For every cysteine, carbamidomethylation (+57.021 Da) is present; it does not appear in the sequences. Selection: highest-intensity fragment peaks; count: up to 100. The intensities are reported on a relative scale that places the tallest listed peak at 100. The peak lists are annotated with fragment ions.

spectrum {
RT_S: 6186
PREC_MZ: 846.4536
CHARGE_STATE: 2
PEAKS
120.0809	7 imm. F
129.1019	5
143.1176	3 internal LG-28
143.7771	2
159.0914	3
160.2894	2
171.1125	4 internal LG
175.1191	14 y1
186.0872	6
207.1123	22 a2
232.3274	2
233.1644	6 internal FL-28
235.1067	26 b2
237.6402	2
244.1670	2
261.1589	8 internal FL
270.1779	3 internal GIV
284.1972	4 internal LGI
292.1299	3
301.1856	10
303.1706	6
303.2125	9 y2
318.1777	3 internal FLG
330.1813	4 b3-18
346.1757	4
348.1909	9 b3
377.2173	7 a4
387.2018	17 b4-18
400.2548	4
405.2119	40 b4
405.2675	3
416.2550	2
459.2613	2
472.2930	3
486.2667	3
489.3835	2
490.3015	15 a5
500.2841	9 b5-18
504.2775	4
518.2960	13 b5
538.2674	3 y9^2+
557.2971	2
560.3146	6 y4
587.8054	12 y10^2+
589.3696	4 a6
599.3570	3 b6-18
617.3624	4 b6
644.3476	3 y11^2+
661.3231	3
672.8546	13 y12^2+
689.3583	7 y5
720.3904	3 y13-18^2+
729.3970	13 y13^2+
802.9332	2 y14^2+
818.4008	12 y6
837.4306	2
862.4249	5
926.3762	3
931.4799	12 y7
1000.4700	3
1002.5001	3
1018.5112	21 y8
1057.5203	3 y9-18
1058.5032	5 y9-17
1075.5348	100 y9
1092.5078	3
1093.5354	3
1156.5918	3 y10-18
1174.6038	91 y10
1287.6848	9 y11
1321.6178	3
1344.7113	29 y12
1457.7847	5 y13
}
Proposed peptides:
1. SFLGIVGSLEEQEKR (confidence 0.99)
Mods: none
Chemical formula: C74H122N20O25
Error: +2.2 ppm
Backbone bonds with an ion: 13 of 14
Protein: Germination protease (gpr, A0ABM5LZ34)
Location: 299-313
Measured neutral mass: 1690.893 Da

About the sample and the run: Species sampled: Bacillus atrophaeus ATCC 9372. Sample details: strain: ATCC 9372; material: spores; extract: SDS-PAGE single band, trypsin digest. Enzyme: trypsin. Tandem mass spectra were obtained on Q Exactive HF.